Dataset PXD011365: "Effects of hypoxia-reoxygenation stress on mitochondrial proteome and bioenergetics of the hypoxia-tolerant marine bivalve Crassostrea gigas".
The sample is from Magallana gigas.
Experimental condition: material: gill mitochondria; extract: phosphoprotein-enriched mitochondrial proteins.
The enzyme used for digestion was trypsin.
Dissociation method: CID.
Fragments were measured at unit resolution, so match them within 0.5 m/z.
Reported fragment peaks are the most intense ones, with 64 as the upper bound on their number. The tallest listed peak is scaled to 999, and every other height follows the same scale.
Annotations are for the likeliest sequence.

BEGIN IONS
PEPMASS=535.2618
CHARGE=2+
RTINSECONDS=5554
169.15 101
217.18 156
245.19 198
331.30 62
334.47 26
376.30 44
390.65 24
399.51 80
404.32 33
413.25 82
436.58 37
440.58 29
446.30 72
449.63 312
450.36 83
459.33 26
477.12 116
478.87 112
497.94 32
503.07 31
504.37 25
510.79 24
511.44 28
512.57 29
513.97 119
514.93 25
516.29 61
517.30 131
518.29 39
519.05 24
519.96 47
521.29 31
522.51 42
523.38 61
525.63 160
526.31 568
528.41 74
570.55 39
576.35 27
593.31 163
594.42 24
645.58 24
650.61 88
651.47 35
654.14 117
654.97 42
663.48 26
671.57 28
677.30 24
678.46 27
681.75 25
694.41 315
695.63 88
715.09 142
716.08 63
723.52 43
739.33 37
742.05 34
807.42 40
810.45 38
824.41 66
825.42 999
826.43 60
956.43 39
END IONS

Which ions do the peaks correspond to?
217.18 (a2), 245.19 (b2), 331.30 (y3), 376.30 (b3), 413.25 (y7^2+), 446.30 (y4), 459.33 (b4-H2O), 477.12 (b4), 478.87 (y8^2+), 526.31 (prec-H2O^2+), 576.35 (y5-NH3), 593.31 (y5), 594.42 (y5 13C), 694.41 (y6), 739.33 (b6), 807.42 (y7-H2O), 825.42 (y7), 826.43 (y7 13C), 956.43 (y8)

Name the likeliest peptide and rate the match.
  LMMTFDGVR	very strong, 99%

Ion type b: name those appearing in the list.
b2, b3, b4 and b6.

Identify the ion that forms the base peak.
mz=825.42; ion=y7; description=the last 7 residues (MTFDGVR), charge 1+

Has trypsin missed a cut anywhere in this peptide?
The peptide contains none.

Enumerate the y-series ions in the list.
y3, y4, y5, y6, y7 and y8.